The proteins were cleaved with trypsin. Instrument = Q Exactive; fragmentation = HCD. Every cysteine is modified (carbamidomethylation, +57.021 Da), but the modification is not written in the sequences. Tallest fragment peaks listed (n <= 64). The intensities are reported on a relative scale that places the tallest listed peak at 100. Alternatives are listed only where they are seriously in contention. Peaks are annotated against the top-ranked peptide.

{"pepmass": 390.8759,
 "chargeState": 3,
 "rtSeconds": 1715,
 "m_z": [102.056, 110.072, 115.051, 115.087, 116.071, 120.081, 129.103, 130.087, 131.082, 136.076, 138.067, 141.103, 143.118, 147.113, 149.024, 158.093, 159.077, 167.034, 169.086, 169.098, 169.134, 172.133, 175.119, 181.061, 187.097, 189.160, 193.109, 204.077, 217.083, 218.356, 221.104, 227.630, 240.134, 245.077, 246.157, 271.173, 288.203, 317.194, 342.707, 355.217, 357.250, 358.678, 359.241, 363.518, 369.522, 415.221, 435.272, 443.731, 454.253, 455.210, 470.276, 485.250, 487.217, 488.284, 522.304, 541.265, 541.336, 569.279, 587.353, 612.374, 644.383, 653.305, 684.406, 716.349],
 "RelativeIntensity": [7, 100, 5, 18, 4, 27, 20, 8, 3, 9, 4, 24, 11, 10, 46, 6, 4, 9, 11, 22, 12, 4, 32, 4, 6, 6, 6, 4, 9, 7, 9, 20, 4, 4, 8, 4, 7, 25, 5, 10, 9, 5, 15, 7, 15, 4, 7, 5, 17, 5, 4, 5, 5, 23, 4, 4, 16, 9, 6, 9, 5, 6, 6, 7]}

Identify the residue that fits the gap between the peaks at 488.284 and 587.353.
The difference is 99.069, which corresponds to valine (V), residue mass 99.068.

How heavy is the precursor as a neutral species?
Subtract 1.00728 from the m/z and multiply the result by 3: 1169.606 Da.

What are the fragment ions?
ion	m/z
y(1)+ +R	175.12
y(2)+ +I	288.20
y(3)+ +A	359.24
y(4)+ +E	488.28
y(5)+ +V	587.35
y(6)+ +P	684.41
y(6)++	342.71
b(2)+ +DE	245.08
b(3)+ +K(+114.04)	487.22
y(1)-NH3+	158.09
y(4)-H2O+	470.28
a(2)+	217.08
imm E	102.06

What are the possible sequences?
DEK(+114.04)PVEAIR
How sure: 0.99
Likely co-fragmented peptide: HM(+15.99)GLFDHAAR, charge 3, m/z 390.85; its peaks: y(2)+ 246.16, y(3)+ 317.19, y(4)+ 454.25, b(4)+ 455.21, y(5)+ 569.28, y(6)+ 716.35